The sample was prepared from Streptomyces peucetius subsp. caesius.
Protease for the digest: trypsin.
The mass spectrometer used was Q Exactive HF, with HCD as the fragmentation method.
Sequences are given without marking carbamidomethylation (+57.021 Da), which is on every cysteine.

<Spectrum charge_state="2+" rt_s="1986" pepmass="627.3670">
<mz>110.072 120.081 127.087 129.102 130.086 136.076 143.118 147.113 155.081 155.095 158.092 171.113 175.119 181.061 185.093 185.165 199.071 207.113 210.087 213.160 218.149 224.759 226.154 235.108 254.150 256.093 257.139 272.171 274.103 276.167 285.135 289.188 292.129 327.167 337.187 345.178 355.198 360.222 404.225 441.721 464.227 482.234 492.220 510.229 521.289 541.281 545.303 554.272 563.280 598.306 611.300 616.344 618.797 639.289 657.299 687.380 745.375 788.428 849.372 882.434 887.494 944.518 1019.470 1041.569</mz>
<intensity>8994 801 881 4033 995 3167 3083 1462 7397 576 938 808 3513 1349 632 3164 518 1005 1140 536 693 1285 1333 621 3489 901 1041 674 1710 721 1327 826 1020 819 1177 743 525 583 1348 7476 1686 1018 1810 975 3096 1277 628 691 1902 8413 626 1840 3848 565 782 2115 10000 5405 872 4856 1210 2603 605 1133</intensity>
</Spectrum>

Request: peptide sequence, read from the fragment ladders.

Converting the precursor at m/z 627.3670 (2+) to neutral mass gives 1252.719 Da.

y series, C-terminal end first, starting from the mass of water plus a proton (19.018):
y1 147.113: +128.095 = K
y2 218.149: +71.036 = A
y3 289.188: +71.039 = A
y4 360.222: +71.034 = A
y6 545.303: +185.081 = a gap that could be A + N, or G + Q
y7 616.344: +71.041 = A
y8 687.380: +71.036 = A
y9 788.428: +101.048 = T
y10 887.494: +99.066 = V
y11 944.518: +57.024 = G
y12 1041.569: +97.051 = P
From the last y ion up to MH+: 212.16 = a gap that could be L/I + V

Sequence with mass gaps: <212.16>PGVTAA<185.081>AAAK.

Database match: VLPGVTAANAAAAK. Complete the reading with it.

Gap 212.16 -> VL (212.152)
Gap 185.081 -> NA (185.080)
The whole peptide comes to 1252.714 Da, against 1252.719 measured.

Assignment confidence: 99%
Labelled peaks: 129.102 y1-H2O, 130.086 y1-NH3, 147.113 y1, 185.165 a2, 213.160 b2, 218.149 y2, 254.150 int PGV, 289.188 y3, 355.198 int PGVT, 360.222 y4, 521.289 y12(2+), 545.303 y6, 616.344 y7, 687.380 y8, 788.428 y9, 887.494 y10, 944.518 y11, 1041.569 y12